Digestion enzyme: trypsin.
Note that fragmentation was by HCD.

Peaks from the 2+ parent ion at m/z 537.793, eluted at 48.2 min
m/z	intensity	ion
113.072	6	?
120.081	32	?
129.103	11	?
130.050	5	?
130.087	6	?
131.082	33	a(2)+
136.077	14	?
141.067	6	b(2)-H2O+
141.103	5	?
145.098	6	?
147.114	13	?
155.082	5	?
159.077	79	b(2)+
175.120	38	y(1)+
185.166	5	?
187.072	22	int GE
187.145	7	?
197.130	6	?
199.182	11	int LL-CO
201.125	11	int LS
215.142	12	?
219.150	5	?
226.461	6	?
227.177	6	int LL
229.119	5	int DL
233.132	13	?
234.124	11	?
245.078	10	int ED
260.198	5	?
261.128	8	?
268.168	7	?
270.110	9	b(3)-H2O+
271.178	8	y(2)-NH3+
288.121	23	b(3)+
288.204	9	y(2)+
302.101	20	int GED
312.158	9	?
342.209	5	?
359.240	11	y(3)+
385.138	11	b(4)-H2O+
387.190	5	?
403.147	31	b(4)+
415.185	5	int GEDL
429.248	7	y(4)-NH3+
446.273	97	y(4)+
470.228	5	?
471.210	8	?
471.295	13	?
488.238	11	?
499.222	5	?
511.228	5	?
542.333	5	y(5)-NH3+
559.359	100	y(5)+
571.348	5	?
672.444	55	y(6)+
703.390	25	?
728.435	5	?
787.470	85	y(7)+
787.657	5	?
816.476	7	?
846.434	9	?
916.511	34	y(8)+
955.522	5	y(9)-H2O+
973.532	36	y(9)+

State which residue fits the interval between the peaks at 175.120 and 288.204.
Gap of 113.084 observed, consistent with residue mass 113.084 for leucine or isoleucine (L/I).

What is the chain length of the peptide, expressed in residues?
Residue count: 10.

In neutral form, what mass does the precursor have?
Taking the proton mass 1.00728 off the m/z and then multiplying by 2 gives 1073.571 Da.

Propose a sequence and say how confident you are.
TGEDLLSAIR
ID confidence: 0.99
Lower-ranked matches: none in contention

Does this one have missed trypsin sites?
No missed cleavages.